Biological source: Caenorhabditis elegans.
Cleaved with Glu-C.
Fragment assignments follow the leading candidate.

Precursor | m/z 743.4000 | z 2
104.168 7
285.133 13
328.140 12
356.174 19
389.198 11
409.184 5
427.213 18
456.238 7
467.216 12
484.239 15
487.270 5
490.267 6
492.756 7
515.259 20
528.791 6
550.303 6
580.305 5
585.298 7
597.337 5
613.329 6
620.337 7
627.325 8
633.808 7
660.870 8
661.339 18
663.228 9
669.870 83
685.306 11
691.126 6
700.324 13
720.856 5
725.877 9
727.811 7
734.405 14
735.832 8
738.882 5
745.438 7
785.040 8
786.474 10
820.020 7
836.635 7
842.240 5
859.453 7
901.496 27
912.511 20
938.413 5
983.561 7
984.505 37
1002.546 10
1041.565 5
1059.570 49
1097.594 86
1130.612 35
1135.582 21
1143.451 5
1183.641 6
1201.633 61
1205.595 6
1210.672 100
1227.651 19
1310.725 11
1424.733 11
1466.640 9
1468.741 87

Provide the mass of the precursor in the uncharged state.
Taking the proton mass 1.00728 off the m/z and then multiplying by 2 gives 1484.785 Da.

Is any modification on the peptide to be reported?
Negative.

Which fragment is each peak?
389.198 (y3+ +LQE) | 786.474 (y7+) | 901.496 (y8+ +D) | 1002.546 (y9+ +T) | 1059.570 (y10+ +G) | 1130.612 (y11+ +A) | 1201.633 (y12+ +A) | 585.298 (b7+) | 700.324 (b8+ +D) | 984.505 (b11+ +GKV) | 492.756 (b11++) | 1097.594 (b12+ +I) | 1210.672 (b13+ +L) | 669.870 (b14++ +Q) | 1041.565 (y10-H2O+) | 1183.641 (y12-H2O+) | 467.216 (b6-NH3+) | 484.239 (b11-NH3++) | 597.337 (b13-NH3++) | 660.870 (b14-H2O++) | 734.405 (precursor-H2O++)

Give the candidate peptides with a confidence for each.
NAVAAGTDGKVILQE
Probability: 99%
Runners-up: none